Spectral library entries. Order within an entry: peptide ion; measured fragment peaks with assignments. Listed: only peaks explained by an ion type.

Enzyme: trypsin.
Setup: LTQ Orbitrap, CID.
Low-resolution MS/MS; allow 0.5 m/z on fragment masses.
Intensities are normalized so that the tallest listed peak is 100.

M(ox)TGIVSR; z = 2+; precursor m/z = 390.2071
• 531.40 8 (y5)
• 419.21 2 (b4)
• 381.25 100 (precursor-18^2)
• 361.31 6 (y3)
• 262.16 2 (y2)
• 249.11 5 (b2)
Match probability: 0.99

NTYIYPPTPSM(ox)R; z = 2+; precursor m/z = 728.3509
• 1240.61 2 (y10)
• 1077.52 7 (y9)
• 965.50 2 (y8 13C)
• 964.49 33 (y8)
• 950.44 9 (b8)
• 802.48 6 (y7 13C)
• 801.45 100 (y7)
• 752.40 2 (b6)
• 719.42 4 (precursor-18^2)
• 704.52 3 (y6)
• 656.29 1 (b5 13C)
• 655.24 34 (b5)
• 637.29 15 (b5-18)
• 627.31 3 (a5)
• 620.83 4 (y10^2)
• 506.32 11 (y4)
• 492.21 12 (b4)
• 379.09 8 (b3)
Match probability: 0.98

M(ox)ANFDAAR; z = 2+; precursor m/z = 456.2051
• 764.45 6 (y7)
• 737.34 3 (b7)
• 720.27 2 (b7-17)
• 694.43 10 (y6 13C)
• 693.43 65 (y6)
• 677.43 1 (y6-17 13C)
• 676.42 4 (y6-17)
• 595.23 8 (b5)
• 580.42 4 (y5 13C)
• 579.39 39 (y5)
• 480.24 11 (b4)
• 447.56 100 (precursor-18^2)
• 433.37 3 (y4 13C)
• 432.30 25 (y4)
• 333.25 13 (b3)
• 317.26 16 (y3)
• 246.27 13 (y2)
• 219.07 22 (b2)
• 191.14 10 (a2)
• 175.13 6 (y1)
Match probability: 0.99